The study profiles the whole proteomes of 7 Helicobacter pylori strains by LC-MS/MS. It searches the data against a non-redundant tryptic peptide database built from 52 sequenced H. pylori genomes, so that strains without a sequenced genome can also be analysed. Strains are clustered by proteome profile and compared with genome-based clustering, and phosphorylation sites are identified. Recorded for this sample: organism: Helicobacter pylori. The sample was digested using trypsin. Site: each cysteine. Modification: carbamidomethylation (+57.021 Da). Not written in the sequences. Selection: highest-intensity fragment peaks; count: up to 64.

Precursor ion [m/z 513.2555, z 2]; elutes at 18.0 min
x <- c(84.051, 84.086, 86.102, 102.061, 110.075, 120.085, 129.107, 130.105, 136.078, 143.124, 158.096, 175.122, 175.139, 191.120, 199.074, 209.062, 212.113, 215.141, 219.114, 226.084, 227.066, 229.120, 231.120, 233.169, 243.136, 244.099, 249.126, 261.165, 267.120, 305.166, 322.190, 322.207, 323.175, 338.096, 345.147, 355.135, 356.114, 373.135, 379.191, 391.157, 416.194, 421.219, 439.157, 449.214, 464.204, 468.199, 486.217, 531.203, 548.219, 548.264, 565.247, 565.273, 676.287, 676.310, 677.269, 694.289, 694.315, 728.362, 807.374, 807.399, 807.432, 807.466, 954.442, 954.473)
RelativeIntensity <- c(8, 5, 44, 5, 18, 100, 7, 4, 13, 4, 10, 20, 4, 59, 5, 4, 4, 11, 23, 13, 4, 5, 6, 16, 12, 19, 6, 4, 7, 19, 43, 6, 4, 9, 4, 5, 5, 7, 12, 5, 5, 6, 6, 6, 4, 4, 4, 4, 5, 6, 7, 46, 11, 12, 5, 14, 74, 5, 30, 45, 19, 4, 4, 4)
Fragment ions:
- 694.315: y5
- 191.120: a2
- 565.273: y4
- 807.399: y6
- 322.190: y2
- 219.114: b2
- 175.122: y1
- 244.099: int EN
- 305.166: y2-17
- 233.169: int FI-28
- 226.084: int EN-18
- 676.310: y5-18
- 243.136: int IE
- 215.141: int IE-28
- 158.096: y1-17
- 373.135: int ENE
- 548.264: y4-17
- 391.157: int NEF
- 486.217: int IENE
- 261.165: int FI
- 954.473: y7
Putative peptide: AFIENEFR [0.99]
Calculated monoisotopic mass: 1024.4978 Da
Explained intensity: 51%
Cleavages seen: 6 of 7
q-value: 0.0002
Observed mass: 1024.496 Da
Residues the ladder does not order: N5-E6